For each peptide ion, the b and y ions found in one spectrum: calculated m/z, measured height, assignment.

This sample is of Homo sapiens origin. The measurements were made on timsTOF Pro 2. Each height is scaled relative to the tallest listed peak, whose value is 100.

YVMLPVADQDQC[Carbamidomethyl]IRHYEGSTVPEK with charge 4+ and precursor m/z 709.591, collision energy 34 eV
263.139 34 b2
373.208 85 y3
394.180 28 b3
573.775 62 y10 2+
717.378 50 y7
845.408 43 b14 2+
846.420 71 y8
973.955 90 y16 2+
1031.468 64 y17 2+
1066.987 34 y18 2+
1116.521 45 y19 2+
1165.047 100 y20 2+

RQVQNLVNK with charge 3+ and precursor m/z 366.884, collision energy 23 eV
261.156 100 y2
285.167 83 b2
360.224 73 y3
384.235 89 b3
473.308 51 y4
512.294 47 b4
587.351 25 y5
626.337 43 b5
715.410 80 y6
739.421 11 b6

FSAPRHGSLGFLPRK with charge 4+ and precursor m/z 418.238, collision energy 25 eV
400.267 35 y3
420.709 69 b8 2+
505.762 81 b10 2+
513.351 87 y4
556.322 40 y10 2+
559.299 56 b5
660.419 58 y5
682.899 100 y12 2+
717.441 52 y6
718.418 44 y13 2+
830.525 31 y7
840.411 50 b8
917.557 8 y8
1010.517 32 b10

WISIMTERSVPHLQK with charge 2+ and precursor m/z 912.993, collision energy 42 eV
275.171 89 y2
387.203 40 b3
388.255 78 y3
500.287 60 b4
525.314 81 y4
622.367 100 y5
721.436 39 y6
808.468 13 y7
861.417 40 b7
964.569 37 y8
1093.611 28 y9
1194.659 12 y10
1203.619 12 b10
1437.731 12 b12

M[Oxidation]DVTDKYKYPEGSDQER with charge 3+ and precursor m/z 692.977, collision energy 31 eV
263.070 30 b2
362.138 33 b3
432.220 26 y3
459.202 100 y8 2+
463.186 25 b4
499.237 26 b8 2+
540.733 42 y9 2+
578.213 28 b5
580.768 83 b9 2+
604.781 27 y10 2+
629.295 41 b10 2+
634.279 29 y5
686.312 45 y11 2+
691.301 20 y6
693.816 29 b11 2+
722.327 35 b12 2+
750.360 40 y12 2+
807.873 24 y13 2+
820.343 43 y7
823.356 40 b14 2+
858.397 72 y14 2+
869.371 33 b7
907.931 56 y15 2+
917.396 90 y8
951.907 20 b16 2+
997.466 22 b8
1080.459 36 y9
1160.529 12 b9
1208.554 20 y10

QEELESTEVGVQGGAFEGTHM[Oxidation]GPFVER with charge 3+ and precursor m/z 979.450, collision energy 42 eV
258.108 22 b2
387.151 29 b3
494.737 25 y8 2+
500.235 32 b4
545.261 31 y9 2+
629.278 20 b5
638.293 31 y11 2+
704.373 27 y6
711.827 29 y12 2+
716.310 26 b6
747.346 21 y13 2+
775.856 23 y14 2+
804.367 33 y15 2+
817.357 27 b7
851.408 41 y7
868.396 23 y16 2+
917.931 38 y17 2+
946.400 26 b8
946.441 100 y18 2+
995.976 46 y19 2+
1045.468 28 b9
1060.497 56 y20 2+
1089.515 23 y9
1111.021 28 y21 2+
1146.536 40 y10
1154.537 26 y22 2+
1201.558 12 b11
1219.058 47 y23 2+
1275.579 23 y11
1275.600 43 y24 2+
1340.121 16 y25 2+
1607.727 12 y15

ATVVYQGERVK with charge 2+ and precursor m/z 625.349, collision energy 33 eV
272.160 24 b3
371.229 16 b4
402.282 21 y3
531.325 12 y4
534.292 18 b5
588.346 81 y5
716.405 94 y6
719.372 13 b7
879.468 63 y7
978.537 100 y8
1077.605 14 y9
1103.584 24 b10
1178.653 10 y10

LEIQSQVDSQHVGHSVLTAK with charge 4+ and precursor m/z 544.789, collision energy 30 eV
319.198 44 y3
378.224 50 y7 2+
432.282 19 y4
484.277 32 b4
524.799 24 y10 2+
531.350 24 y5
571.309 14 b5
618.382 15 y6
632.344 31 y12 2+
633.310 34 b11 2+
689.857 100 y13 2+
739.392 55 y14 2+
755.441 29 y7
803.421 30 y15 2+
812.462 55 y8
846.937 37 y16 2+
872.934 18 b16 2+
910.966 29 y17 2+
911.531 59 y9
913.463 25 b8
929.476 14 b17 2+
1048.590 34 y10
1378.707 36 y13

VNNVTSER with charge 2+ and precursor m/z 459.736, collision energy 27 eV
328.162 78 b3
391.194 93 y3
427.230 80 b4
492.241 83 y4
591.310 72 y5
615.310 100 b6
705.353 40 y6
819.396 33 y7

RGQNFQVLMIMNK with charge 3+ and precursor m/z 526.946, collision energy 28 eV
302.154 94 b5 2+
342.188 50 b3
366.183 31 b6 2+
392.196 49 y3
415.717 52 b7 2+
456.231 94 b4
472.259 47 b8 2+
505.280 52 y4
603.300 56 b5
636.321 65 y5
731.358 100 b6
749.405 51 y6
830.427 54 b7
848.473 62 y7
943.511 27 b8
976.532 59 y8
1187.635 63 b10

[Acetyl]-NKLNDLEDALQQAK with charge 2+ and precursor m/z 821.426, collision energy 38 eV
285.156 52 b2
346.208 92 y3
398.240 70 b3
474.267 93 y4
512.283 23 b4
587.351 65 y5
627.310 52 b5
658.388 100 y6
740.394 44 b6
773.415 49 y7
902.458 44 y8
984.463 62 b8
1015.542 66 y9
1055.500 55 b9
1130.569 46 y10
1168.584 49 b10
1244.612 47 y11
1357.696 48 y12
1495.739 40 b13